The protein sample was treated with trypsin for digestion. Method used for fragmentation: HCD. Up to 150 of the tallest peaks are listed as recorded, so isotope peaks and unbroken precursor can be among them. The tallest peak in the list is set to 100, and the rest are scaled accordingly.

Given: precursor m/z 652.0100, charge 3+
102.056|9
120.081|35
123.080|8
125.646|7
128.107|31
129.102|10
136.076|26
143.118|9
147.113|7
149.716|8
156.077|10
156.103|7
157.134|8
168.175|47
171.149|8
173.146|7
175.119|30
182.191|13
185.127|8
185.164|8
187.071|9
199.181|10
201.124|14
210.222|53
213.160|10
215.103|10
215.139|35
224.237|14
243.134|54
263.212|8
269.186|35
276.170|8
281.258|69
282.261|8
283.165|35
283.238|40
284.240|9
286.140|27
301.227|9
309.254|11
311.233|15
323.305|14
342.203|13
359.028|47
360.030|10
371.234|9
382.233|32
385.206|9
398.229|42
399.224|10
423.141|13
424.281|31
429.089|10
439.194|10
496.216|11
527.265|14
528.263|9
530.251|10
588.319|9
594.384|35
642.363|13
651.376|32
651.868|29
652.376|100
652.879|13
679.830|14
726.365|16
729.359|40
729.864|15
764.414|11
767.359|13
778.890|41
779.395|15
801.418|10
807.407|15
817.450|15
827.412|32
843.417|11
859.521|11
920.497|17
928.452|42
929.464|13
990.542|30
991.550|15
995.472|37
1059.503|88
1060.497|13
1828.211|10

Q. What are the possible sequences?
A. [Acetyl]-IIEVVDAIMTTAQSHQR
Probability: 99%
Other possibilities: -

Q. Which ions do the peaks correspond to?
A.
102.056	Imm-E
128.107	a1
156.103	b1
175.119	y1
269.186	b2
286.140	VDA internal
342.203	IEV internal
385.206	VVDA internal
398.229	b3
399.224	VDAI internal
527.265	y4
528.263	y4+i
530.251	y9²⁺
679.830	y12²⁺
726.365	y6
729.359	y13²⁺
729.864	y13²⁺+i
764.414	b7-H2O
778.890	y14²⁺
779.395	y14²⁺+i
827.412	y7
843.417	y15²⁺
928.452	y8
929.464	y8+i
1059.503	y9
1060.497	y9+i